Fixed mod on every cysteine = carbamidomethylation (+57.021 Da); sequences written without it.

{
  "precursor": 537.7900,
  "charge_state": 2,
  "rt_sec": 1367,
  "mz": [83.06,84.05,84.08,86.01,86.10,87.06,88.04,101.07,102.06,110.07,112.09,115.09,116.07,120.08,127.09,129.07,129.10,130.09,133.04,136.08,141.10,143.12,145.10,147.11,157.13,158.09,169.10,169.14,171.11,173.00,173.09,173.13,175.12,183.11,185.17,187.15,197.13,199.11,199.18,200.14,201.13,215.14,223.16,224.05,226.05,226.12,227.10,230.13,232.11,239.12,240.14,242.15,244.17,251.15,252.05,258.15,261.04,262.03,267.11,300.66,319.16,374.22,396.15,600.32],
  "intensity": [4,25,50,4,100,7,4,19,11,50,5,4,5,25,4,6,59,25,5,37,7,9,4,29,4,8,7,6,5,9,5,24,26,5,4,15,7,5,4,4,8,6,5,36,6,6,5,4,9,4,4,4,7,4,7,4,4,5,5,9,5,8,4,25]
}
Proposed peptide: unknown

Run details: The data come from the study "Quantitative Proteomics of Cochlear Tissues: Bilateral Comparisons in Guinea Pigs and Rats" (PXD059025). Species in the dataset: Rattus norvegicus and Cavia porcellus. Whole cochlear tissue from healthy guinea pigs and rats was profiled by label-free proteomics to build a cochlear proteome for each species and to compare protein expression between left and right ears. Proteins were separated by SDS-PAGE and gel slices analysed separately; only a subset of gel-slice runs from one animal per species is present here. The sample: run type: fraction series; material: cochlea (whole tissue); health: healthy; extract: SDS-PAGE in-gel trypsin digest; fraction: gel slice 4. Enzyme used for proteolysis: trypsin. MS2 spectra: HCD, acquired on Q Exactive.